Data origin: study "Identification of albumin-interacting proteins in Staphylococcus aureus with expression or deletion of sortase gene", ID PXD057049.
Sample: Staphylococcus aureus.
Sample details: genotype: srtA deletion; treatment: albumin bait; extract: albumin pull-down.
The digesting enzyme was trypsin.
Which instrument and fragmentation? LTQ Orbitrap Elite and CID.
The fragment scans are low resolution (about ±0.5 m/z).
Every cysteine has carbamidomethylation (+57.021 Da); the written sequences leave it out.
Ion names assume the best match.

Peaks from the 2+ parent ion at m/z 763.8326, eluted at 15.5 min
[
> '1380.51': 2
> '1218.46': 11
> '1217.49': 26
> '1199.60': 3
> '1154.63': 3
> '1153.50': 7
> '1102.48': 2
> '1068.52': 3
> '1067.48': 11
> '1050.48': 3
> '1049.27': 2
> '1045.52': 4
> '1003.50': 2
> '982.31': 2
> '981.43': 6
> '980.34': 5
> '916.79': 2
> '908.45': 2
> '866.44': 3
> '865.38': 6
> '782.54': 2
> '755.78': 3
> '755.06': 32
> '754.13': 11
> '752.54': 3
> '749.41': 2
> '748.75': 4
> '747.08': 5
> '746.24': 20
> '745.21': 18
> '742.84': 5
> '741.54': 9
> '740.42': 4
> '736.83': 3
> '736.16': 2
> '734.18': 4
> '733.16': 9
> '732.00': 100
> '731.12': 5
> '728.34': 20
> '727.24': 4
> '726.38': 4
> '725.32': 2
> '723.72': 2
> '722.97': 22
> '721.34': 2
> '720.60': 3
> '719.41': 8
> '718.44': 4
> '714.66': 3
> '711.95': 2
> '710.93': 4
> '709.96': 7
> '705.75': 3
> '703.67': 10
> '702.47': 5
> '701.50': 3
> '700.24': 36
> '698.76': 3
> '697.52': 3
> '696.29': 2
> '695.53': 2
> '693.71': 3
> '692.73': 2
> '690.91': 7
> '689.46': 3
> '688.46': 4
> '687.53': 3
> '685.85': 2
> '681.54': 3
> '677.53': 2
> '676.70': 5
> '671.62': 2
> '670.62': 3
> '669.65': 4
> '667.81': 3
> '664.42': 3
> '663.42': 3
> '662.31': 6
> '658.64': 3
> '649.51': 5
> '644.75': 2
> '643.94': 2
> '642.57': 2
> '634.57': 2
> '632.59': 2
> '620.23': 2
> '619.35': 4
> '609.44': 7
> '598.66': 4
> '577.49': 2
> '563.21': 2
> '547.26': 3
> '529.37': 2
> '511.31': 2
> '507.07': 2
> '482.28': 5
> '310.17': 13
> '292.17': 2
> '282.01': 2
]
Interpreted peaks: 310.17 y2 +YK, 482.28 y4 +GD, 619.35 y5 +H, 865.38 y7 +VM(ox), 980.34 y8 +D, 1067.48 y9 +S, 547.26 b5, 662.31 b6 +D, 908.45 b8 +VM(ox), 1045.52 b9 +H, 1102.48 b10 +G, 1217.49 b11 +D, 1380.51 b12 +Y, 292.17 y2-H2O, 1050.48 y9-NH3, 755.06 p-H2O++, 866.44 y7 13C, 1068.52 y9 13C, 1218.46 b11 13C
What it could be:
#1 (pyro)-QGYKSDVM(ox)HGDYK - 99%
PTMs: cyclisation to pyroglutamate on the N-terminus and oxidation on M8
Molecular formula: C66H95N17O23S
Theoretical neutral mass: 1525.6507 Da
Intensity explained: 23%
Protein: Lipoteichoic acid synthase (ltaS, Q99VQ4)
Species: Staphylococcus aureus
Measured neutral mass: 1525.651 Da